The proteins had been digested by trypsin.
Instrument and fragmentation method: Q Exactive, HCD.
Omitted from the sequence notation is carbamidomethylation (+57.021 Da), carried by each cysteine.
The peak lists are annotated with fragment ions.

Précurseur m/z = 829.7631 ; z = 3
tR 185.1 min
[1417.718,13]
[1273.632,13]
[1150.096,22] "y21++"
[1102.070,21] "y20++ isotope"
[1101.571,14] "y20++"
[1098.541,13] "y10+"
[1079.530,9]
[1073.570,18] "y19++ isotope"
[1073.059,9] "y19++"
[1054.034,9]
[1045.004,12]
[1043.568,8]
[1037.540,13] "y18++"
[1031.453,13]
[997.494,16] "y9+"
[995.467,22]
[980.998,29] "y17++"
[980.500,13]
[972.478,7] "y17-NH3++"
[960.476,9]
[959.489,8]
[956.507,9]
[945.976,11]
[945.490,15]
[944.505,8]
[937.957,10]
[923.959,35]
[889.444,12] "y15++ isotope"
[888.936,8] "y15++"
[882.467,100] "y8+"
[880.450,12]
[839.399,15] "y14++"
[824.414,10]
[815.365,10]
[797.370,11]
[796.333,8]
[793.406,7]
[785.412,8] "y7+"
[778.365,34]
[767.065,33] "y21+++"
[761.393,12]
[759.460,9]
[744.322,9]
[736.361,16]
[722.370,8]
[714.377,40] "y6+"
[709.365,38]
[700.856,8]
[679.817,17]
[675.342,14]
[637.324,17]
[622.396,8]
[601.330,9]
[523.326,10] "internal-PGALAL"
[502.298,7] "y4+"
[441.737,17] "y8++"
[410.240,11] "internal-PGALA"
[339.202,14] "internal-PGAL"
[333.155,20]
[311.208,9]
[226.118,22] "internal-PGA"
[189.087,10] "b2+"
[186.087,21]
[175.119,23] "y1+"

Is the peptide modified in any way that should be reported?
No, there is none to report.

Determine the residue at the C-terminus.
Arginine, symbol R.

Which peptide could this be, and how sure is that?
STPGALALVHWQQTDPAPDDLVR
Confidence in the match: very likely, 90%
Competing matches: none